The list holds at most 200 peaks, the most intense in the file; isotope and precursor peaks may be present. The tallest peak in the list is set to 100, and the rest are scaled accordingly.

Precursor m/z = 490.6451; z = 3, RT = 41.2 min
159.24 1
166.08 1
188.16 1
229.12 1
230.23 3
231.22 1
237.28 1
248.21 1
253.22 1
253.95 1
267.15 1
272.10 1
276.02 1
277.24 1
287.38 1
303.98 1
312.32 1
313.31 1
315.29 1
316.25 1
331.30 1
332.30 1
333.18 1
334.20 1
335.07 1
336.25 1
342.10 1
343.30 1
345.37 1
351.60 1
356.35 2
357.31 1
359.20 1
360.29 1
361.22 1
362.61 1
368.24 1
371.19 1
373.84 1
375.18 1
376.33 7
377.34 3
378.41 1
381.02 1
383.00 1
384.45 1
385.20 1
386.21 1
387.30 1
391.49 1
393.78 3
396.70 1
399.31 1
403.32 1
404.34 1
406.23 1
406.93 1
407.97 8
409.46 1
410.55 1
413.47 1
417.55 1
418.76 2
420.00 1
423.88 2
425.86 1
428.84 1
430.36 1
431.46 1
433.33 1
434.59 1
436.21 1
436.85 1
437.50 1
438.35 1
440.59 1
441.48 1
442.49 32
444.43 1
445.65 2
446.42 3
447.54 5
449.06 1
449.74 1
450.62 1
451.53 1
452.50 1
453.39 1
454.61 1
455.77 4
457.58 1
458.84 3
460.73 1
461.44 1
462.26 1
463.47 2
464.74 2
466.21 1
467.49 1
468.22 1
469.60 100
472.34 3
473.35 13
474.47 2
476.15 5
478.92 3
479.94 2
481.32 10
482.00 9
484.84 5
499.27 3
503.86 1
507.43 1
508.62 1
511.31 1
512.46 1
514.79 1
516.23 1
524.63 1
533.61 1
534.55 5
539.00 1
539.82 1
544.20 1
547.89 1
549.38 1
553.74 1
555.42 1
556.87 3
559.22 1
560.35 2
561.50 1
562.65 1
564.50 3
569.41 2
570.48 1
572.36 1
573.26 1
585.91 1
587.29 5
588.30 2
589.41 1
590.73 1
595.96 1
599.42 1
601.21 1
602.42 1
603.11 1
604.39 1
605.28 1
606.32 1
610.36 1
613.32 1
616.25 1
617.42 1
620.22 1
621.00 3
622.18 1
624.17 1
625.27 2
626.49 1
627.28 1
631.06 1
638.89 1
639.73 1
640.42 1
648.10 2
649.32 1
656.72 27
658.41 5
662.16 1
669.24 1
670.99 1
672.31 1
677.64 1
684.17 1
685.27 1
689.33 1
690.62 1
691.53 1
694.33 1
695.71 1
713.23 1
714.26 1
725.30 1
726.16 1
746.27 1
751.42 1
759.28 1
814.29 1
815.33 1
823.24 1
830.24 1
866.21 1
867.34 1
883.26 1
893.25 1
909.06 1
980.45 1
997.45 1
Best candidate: [TMT6plex]-IVLRGDNPK[TMT6plex]
Est. probability: 99%
Also possible: none in contention
Theoretical neutral mass: 1468.9131 Da | Mass error: +0.2 ppm | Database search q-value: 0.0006 | Protein: Signal peptidase complex subunit 3 (SPCS3, P61009) | Organism: Homo sapiens | Neutral mass: 1468.913 Da | Order taken from the database: V2-R4, G5-D6
Matched peaks:
y1: 376.33
y2: 473.35
y3: 587.29
y8++: 564.50
b4++: 356.35
b7++: 499.27
b6++ or b2: 442.49
p-H2O+++: 484.84
y2 isotope: 474.47
y3 isotope: 588.30

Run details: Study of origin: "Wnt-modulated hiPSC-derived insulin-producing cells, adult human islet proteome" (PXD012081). The sample comes from Homo sapiens. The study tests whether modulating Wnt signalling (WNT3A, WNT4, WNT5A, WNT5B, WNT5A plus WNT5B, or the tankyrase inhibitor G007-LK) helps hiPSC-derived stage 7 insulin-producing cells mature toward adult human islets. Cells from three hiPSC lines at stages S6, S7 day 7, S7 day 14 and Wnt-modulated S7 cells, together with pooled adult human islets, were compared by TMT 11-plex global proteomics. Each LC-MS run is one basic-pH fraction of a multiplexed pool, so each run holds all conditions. Recorded for this sample: run type: fraction series; material: hiPSC-derived pancreatic endocrine cells and adult pancreatic islets (mixed in TMT pool); extract: basic pH reversed-phase peptide fraction. The proteins underwent trypsin digestion. Peptides were fragmented with CID and the spectra were recorded on Orbitrap Fusion. Expect fragment mass errors of up to 0.5 m/z.